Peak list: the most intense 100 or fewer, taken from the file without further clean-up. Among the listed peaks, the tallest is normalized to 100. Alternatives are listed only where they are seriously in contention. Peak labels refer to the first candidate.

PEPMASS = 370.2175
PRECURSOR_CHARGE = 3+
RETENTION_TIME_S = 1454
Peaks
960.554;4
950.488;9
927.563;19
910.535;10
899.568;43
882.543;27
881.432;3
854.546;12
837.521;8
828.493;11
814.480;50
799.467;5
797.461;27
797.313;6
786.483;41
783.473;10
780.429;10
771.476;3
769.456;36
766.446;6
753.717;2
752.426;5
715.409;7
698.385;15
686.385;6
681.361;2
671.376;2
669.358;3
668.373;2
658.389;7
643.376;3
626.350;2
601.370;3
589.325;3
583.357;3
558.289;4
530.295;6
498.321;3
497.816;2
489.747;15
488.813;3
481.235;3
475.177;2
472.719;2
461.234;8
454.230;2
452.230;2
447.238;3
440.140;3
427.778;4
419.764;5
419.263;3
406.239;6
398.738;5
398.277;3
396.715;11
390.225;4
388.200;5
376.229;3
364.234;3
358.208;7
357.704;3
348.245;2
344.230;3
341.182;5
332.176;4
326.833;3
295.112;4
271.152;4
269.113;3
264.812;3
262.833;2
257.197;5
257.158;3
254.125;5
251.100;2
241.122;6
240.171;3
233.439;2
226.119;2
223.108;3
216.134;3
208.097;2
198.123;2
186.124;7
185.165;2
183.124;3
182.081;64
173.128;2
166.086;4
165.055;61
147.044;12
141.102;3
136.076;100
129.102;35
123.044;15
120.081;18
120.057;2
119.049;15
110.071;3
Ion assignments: y1 (182.081); b2 (257.197); b2²⁺ (129.102); b3 (344.230); b5 (601.370); b6 (715.409); b6²⁺ (358.208); b7 (814.480); b8 (927.563); b2-NH3 (240.171); b5-H2O (583.357); b6-NH3 (698.385); b7-H2O²⁺ (398.738); b8-NH3 (910.535); a7 (786.483); a8 (899.568); Y immonium (136.076)
Proposed sequence: KKSKENVLY [99%]
Calculated mass: 1107.6288 Da | Intensity explained: 44% | Backbone bonds with an ion: 6 of 8 | Protein: 26S proteasome regulatory subunit 4 (PSMC1, P62191) | Species: Homo sapiens | Residues whose order the peaks leave open: K4-E5

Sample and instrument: Taxon: Homo sapiens. Sample conditions: material: primary tumor tissue (colon); clinical group: colorectal adenocarcinoma; extract: HLA class I peptides (W6/32 immunoprecipitation). The peptides were measured without protease digestion. Analysis was carried out on Orbitrap Ascend.